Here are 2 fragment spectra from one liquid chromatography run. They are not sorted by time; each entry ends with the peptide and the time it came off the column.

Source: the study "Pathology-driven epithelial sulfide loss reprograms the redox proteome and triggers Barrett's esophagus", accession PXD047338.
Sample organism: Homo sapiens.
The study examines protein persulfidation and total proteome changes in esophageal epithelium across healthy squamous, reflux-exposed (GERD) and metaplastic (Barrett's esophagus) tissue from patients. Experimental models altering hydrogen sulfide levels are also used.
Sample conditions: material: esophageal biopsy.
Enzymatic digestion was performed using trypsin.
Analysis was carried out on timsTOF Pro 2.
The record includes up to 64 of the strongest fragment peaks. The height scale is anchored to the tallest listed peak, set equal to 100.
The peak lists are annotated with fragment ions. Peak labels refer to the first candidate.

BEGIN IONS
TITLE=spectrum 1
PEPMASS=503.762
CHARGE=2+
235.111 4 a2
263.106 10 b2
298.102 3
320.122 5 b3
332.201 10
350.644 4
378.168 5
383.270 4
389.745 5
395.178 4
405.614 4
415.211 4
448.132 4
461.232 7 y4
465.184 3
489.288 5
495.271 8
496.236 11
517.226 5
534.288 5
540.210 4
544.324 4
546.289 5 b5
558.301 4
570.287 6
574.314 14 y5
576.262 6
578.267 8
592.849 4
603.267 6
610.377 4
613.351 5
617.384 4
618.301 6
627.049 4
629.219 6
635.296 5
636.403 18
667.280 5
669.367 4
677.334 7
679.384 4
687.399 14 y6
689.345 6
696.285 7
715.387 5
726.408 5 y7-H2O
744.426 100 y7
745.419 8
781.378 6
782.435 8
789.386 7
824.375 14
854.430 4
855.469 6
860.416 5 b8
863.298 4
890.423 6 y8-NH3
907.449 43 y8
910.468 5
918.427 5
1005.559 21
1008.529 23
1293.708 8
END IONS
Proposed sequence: VM[Dioxidation]GLIEGQK
Confidence: 90%
Alternative assignments: none close
RT (min): 29.5

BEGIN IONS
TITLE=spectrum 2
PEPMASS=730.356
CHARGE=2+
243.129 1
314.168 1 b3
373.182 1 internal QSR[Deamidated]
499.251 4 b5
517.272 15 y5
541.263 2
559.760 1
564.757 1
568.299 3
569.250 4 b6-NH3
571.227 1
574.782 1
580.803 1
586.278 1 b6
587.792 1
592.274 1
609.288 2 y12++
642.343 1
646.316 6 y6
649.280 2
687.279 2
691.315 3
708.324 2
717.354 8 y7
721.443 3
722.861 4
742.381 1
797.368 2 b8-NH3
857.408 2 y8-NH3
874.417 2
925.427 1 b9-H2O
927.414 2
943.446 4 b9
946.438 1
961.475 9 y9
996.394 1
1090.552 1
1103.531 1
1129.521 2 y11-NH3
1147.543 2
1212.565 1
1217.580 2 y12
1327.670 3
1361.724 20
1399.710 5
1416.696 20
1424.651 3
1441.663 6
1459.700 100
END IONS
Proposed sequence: ELAGQSR[Deamidated]AEPASSR
Confidence: 90%
Alternative assignments: none close
RT (min): 17.8